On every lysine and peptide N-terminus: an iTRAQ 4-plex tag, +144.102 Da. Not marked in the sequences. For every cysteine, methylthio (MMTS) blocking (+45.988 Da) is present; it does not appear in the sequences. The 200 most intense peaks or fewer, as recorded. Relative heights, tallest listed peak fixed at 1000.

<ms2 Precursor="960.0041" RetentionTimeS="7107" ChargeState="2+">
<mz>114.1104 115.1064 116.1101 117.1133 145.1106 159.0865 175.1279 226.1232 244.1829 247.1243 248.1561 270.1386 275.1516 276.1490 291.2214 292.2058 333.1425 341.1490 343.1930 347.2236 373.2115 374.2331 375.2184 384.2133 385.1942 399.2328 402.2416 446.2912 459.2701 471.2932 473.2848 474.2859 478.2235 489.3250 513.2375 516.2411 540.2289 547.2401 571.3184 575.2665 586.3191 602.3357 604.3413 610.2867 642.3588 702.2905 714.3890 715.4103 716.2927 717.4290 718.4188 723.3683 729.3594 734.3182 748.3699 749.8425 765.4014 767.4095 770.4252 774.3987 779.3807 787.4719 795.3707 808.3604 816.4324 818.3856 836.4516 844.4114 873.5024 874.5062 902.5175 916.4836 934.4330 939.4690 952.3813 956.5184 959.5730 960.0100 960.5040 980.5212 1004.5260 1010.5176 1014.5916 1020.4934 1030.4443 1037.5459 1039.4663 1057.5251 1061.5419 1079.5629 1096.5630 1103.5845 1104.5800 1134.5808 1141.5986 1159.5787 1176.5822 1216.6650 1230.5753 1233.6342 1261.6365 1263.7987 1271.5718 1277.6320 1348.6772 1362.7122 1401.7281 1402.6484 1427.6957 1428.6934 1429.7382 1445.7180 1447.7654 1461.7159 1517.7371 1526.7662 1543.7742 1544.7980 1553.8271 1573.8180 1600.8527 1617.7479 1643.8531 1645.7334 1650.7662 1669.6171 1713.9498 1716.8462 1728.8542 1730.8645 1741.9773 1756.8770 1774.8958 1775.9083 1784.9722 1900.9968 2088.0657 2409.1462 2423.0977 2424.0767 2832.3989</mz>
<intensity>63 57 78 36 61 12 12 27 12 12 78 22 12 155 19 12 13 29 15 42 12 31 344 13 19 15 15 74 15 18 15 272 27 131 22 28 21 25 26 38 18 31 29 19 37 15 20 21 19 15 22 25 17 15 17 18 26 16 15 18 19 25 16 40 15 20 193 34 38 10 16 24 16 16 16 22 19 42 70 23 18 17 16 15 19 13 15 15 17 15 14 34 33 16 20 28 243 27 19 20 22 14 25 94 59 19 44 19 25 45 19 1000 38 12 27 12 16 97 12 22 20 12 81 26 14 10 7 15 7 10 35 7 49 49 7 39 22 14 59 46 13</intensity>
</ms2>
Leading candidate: MVVPATPQDAYWQLR (99%)
Modifications: only the fixed ones | Bonds covered: 9 of 14 | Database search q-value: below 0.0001 | Taxon: Acidithiobacillus ferrooxidans | Residues the ladder does not order: P7-D9, W12-R15
Peak assignments:
mz,ion
602.3357,y4
765.4014,y5
836.4516,y6
1176.5822,y9
1277.6320,y10
1348.6772,y11
1445.7180,y12
723.3683,y12(2+)
1544.7980,y13
1643.8531,y14
276.1490,b1
375.2184,b2
474.2859,b3
399.2328,y3-17
748.3699,y5-17
934.4330,y7-17
1427.6957,y12-18
1428.6934,y12-17
1526.7662,y13-18
248.1561,a1
347.2236,a2
446.2912,a3
610.2867,PATPQD internal
145.1106,tag ion
114.1104,tag reporter
115.1064,tag reporter
116.1101,tag reporter
117.1133,tag reporter

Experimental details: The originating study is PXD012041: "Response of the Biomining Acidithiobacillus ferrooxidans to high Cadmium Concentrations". The specimen is from Acidithiobacillus ferrooxidans ATCC 53993. Sample details: strain: ATCC 53993; material: cells; itraq mix: control (114), adapted to 100 mM CdSO4 (115), 60 min shock in 75 mM CdSO4 (116). The protein sample was treated with trypsin for digestion. Measurements were performed with TripleTOF 5600 as the instrument.